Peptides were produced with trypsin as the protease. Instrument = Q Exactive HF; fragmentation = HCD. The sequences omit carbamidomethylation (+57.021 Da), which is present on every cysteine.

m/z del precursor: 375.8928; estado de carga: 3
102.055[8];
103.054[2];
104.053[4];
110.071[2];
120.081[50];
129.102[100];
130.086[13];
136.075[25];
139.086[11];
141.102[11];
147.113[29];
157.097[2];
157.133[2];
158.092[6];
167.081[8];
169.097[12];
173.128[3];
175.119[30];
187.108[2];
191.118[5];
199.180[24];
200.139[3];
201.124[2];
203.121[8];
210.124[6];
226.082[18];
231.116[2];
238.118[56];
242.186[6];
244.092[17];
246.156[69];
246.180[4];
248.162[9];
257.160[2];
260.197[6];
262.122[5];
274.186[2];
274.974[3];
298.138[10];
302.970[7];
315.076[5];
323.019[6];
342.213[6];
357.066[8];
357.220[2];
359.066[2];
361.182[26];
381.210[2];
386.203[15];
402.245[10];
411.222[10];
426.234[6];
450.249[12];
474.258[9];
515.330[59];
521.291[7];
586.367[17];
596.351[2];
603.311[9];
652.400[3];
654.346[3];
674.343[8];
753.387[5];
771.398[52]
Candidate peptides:
1. LLKPAELDAR	99%
Backbone bonds with an ion: 8 of 9 | Neutral mass: 1124.657 Da | Order not fixed by the main ion series: none
Peak assignments: 175.12 is y1, 246.16 is y2, 361.18 is y3, 603.31 is y5, 674.34 is y6, 771.40 is y7, 386.20 is y7(2+), 450.25 is y8(2+), 652.40 is b6, 158.09 is y1-NH3, 753.39 is y7-H2O, 199.18 is a2, 298.14 is int. PAE, 411.22 is int. PAEL, 426.23 is int. KPAE, 102.06 is E immonium